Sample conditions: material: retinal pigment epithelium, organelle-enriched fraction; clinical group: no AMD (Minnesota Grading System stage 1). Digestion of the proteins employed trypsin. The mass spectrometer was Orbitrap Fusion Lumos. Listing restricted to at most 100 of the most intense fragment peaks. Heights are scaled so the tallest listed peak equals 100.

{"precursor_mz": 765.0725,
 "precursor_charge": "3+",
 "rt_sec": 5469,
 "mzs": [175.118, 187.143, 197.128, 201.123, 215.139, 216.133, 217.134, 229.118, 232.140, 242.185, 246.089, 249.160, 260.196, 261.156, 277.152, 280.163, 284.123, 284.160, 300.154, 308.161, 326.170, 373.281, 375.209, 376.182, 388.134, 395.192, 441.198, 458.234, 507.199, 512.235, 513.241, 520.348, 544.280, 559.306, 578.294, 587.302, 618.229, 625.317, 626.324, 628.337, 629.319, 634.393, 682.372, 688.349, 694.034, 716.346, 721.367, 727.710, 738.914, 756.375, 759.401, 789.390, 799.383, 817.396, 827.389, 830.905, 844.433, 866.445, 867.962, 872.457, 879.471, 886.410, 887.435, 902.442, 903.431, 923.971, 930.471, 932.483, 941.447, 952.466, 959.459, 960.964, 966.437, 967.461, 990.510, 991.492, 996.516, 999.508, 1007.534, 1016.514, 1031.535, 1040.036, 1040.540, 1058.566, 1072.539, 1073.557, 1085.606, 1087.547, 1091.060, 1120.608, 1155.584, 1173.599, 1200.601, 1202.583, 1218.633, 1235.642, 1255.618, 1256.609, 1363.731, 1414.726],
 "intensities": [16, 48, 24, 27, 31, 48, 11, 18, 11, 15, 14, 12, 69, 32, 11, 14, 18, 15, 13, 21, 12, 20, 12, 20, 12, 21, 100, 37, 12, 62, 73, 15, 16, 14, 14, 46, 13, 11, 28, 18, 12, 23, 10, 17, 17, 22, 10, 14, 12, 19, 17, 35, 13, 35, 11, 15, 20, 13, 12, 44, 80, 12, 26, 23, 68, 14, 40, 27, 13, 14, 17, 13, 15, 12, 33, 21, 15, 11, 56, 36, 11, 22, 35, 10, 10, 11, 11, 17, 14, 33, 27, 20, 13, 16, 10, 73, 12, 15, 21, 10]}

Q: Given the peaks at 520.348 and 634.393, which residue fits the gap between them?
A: The match is asparagine (N): gap 114.045, residue mass 114.043.

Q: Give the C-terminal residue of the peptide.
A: K, lysine.

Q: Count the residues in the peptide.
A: Residues: 19.

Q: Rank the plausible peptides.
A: LTSKEEELKDIQNMNFLLK 99%

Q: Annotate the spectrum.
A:
187.143: y3 2+
197.128: b2-H2O
201.123: DI-CO internal
215.139: b2
216.133: SK internal
229.118: DI internal
242.185: y2-H2O
246.089: NM internal
260.196: y2
261.156: FL internal
284.160: b3-H2O
373.281: y3
388.134: EEE internal
507.199: NMNF internal
520.348: y4
559.306: b5
578.294: b10-H2O 2+
587.302: b10 2+
634.393: y5
682.372: y11 2+
688.349: b6
738.914: y12 2+
756.375: b13-NH3 2+
759.401: precursor-NH3 3+
799.383: b7-H2O
817.396: b7
867.962: y14 2+
879.471: y7
887.435: b15 2+
923.971: y15-NH3 2+
930.471: b8
932.483: y15 2+
952.466: b16-NH3 2+
960.964: b16 2+
990.510: y8-NH3
996.516: y16 2+
1007.534: y8
1031.535: y17-NH3 2+
1040.036: y17 2+
1040.540: y17 2+ isotope
1058.566: b9
1120.608: y9
1155.584: b10-H2O
1173.599: b10
1218.633: y10-NH3
1235.642: y10
1363.731: y11
1414.726: b12